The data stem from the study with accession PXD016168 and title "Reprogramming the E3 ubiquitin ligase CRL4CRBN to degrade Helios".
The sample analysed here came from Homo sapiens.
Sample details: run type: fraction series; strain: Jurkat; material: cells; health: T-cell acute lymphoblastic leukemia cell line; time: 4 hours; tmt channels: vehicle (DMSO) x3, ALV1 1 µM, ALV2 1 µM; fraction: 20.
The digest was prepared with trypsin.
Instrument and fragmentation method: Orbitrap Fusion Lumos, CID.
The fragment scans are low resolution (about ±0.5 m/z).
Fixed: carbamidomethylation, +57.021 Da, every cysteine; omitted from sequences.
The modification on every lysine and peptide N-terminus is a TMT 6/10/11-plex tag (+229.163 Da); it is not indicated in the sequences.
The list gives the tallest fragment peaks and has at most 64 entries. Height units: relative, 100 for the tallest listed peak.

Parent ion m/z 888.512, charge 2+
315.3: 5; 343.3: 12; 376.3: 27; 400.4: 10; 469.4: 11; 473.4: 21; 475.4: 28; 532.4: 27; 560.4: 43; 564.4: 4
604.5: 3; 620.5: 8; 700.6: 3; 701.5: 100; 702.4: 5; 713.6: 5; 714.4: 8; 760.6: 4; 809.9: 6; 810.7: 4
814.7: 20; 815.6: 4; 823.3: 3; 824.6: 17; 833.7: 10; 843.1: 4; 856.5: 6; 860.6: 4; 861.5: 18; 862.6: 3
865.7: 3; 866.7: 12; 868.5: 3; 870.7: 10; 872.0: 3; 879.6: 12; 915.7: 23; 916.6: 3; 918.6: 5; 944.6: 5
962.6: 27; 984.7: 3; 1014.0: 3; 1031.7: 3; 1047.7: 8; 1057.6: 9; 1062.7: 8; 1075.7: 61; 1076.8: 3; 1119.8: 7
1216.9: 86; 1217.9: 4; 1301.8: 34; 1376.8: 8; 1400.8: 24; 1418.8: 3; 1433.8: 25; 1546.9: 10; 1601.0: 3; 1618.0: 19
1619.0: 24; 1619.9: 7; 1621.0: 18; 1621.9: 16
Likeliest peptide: LGCPGFTLPEVK
Conf.: very strong, 99%
Chemical formula: C76[13C]8H136N16[15N]2O21S | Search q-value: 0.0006 | From protein: Glutamate--cysteine ligase catalytic subunit (GCLC, P48506) | Residues: 150-161 | Organism: Homo sapiens
Labelled peaks:
- y4, 701.5
- y9, 1216.9
- b8, 1075.7
- b3, 560.4
- b10, 1301.8
- y2, 475.4
- b7, 962.6
- a3, 532.4
- y1, 376.3
- y11, 1433.8
- b11, 1400.8
- y6, 915.7
- y5, 814.7
- b6, 861.5
- precursor-H2O^2+, 879.6
- b1, 343.3
- b2, 400.4
- b8-H2O, 1057.6
- y7, 1062.7
- b5, 714.4
- y10, 1376.8
- y8, 1119.8
- y4 M+1, 702.4
- a1, 315.3
- b7-H2O, 944.6
- y5 M+1, 815.6
- y9 M+1, 1217.9
- y3, 604.5
- b8 M+1, 1076.8
- b6 M+1, 862.6
- y6 M+1, 916.6